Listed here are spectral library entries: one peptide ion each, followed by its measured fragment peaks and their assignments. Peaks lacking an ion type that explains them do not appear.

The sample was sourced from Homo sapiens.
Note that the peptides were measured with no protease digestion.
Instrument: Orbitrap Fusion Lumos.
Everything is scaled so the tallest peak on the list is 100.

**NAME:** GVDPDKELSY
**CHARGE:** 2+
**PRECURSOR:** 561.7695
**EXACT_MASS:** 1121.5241
129.103 (58.2) a2
136.076 (14.9) immonium Y
157.098 (20.9) b2
182.082 (31.2) y1
185.093 (2.5) internal-DP-CO
201.124 (2.6) internal-LS
213.088 (2.5) internal-DP
269.114 (24.2) y2
272.125 (15.5) b3
341.183 (5.1) internal-PDK
456.211 (5.3) internal-DPDK
470.226 (9.1) internal-PDKE
583.311 (18.0) internal-PDKEL
639.337 (3.1) y5
670.344 (20.0) internal-PDKELS
741.345 (12.2) b7
754.365 (8.2) y6
826.434 (3.1) a8
833.407 (5.8) y7-H2O
851.417 (100.0) y7
854.429 (25.9) b8
923.450 (6.1) b9-H2O
941.461 (17.9) b9
948.435 (6.8) y8-H2O
966.445 (39.0) y8
END
Chance of being right: 0.99